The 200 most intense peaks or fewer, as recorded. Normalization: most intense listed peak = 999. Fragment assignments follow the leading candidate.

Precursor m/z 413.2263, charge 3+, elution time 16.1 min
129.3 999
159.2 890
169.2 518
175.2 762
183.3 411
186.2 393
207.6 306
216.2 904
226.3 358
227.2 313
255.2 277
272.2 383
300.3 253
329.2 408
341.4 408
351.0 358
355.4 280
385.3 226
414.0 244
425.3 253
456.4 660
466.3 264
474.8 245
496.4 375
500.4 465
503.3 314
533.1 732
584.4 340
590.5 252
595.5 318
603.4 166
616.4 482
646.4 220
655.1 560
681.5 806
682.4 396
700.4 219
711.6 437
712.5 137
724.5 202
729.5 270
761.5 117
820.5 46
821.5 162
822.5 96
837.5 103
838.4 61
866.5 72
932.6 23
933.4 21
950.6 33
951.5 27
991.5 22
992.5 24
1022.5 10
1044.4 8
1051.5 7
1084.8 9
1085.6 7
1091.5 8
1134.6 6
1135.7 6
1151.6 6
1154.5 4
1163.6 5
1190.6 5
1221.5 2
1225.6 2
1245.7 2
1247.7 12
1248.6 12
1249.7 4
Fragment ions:
175.2	y1
272.2	y2
385.3	y3
456.4	y4
584.4	y5
681.5	y6
341.4	y6++
866.5	y8
255.2	y2-NH3
169.2	b2-H2O
474.8	b10-H2O++
159.2	a2
682.4	y6 iso1
Peptide call: SVANNAPQALPR (confidence 99%)
Calculated monoisotopic mass: 1236.6575 Da; Precursor mass error: -0.3 ppm; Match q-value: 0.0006; Precursor neutral mass: 1236.657 Da; Order taken from the database: S1-N4, N5-A6

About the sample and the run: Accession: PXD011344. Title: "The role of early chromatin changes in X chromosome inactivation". The material is from Mus musculus. Conditions of this sample: strain: TX1072 female embryonic stem cell line or derived clone; material: embryonic stem cell nuclear extract; extract: anti-FLAG immunoprecipitation, on-bead digest. Cleavage enzyme: trypsin. Instrument = Orbitrap Fusion; fragmentation = HCD. Fragments were measured at unit resolution, so match them within 0.5 m/z.